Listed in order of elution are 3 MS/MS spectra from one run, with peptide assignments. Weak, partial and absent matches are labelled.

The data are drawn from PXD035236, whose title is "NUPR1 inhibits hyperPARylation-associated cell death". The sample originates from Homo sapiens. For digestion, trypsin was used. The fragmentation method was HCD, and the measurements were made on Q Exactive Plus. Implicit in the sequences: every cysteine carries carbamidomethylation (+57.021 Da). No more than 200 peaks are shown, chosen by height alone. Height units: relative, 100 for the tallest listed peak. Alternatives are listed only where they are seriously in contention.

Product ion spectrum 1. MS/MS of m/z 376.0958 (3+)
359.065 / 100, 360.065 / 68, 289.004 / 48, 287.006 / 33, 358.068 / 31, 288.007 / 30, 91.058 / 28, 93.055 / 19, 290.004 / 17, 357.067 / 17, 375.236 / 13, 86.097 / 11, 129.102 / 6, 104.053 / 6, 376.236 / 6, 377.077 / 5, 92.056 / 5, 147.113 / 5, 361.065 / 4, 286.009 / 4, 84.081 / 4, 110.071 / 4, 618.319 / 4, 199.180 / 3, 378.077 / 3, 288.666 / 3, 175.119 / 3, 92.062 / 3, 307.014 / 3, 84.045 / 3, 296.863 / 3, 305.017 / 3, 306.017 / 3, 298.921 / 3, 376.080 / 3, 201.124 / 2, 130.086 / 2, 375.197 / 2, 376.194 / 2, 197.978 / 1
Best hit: unknown
Observed mass: 1125.266 Da

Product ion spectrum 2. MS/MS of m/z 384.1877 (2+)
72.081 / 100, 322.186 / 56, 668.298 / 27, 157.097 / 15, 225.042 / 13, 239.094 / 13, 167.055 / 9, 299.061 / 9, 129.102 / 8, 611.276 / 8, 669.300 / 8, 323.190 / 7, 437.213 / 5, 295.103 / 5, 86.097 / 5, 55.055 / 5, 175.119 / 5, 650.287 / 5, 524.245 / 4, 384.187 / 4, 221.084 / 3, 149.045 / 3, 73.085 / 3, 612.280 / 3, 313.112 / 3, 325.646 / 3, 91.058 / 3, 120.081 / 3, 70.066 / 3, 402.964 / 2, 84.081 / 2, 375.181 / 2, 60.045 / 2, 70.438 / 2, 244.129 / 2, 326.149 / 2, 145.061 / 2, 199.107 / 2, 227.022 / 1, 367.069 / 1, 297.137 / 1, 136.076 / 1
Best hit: not identified
Observed mass: 766.361 Da

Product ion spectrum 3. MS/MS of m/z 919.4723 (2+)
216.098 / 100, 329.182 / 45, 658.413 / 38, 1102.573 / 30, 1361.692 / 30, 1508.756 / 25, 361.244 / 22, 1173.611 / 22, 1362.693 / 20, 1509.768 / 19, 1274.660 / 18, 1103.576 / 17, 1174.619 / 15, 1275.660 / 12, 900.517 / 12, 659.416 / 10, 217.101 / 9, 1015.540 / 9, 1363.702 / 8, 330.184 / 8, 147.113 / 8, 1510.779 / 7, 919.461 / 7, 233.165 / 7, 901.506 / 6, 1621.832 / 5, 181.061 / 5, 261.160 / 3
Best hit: no peptide assigned
Observed mass: 1836.930 Da